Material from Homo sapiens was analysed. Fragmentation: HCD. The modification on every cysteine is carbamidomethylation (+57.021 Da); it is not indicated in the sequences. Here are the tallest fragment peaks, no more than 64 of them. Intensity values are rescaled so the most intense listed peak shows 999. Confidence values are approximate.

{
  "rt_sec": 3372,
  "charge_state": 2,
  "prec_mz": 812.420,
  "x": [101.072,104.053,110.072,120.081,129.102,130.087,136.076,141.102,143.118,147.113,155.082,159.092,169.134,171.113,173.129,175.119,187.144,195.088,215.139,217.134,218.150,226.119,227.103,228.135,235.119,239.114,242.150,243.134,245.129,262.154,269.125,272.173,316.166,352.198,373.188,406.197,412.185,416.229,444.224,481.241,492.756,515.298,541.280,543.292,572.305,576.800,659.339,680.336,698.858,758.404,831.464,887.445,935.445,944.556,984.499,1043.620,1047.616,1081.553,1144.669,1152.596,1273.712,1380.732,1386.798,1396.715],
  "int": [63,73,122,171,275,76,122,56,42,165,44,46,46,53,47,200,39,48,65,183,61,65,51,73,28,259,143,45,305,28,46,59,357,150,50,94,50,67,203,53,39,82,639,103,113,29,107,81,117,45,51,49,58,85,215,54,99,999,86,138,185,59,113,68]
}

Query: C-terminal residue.
Lysine (K).

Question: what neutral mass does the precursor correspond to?
1622.825 Da, where the mass equals 2 times (m/z − 1.00728).

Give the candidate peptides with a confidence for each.
GAVPFAPPEVSPEQAK
Est. probability: 99%

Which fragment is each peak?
[(101.072, "a(2)"), (120.081, "imm(F)"), (129.102, "y(1)-H2O"), (130.087, "y(1)-NH3"), (143.118, "int AV-CO"), (147.113, "y(1)"), (171.113, "int AV"), (217.134, "int PF-CO"), (218.150, "y(2)"), (227.103, "int PE"), (228.135, "b(3)"), (245.129, "int PF"), (316.166, "int PFA"), (444.224, "y(8)++"), (492.756, "y(9)++"), (515.298, "a(6)"), (541.280, "y(10)++"), (543.292, "b(6)"), (572.305, "y(5)"), (576.800, "y(11)++"), (659.339, "y(6)"), (698.858, "y(13)++"), (758.404, "y(7)"), (887.445, "y(8)"), (984.499, "y(9)"), (1081.553, "y(10)"), (1152.596, "y(11)"), (1396.715, "y(13)")]

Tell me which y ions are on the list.
y1, y2, y5, y6, y7, y8, y9, y10, y11 and y13.

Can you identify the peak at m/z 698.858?
Peak m/z 698.858 -> y(13)++: the last 13 residues (PFAPPEVSPEQAK), charge 2+.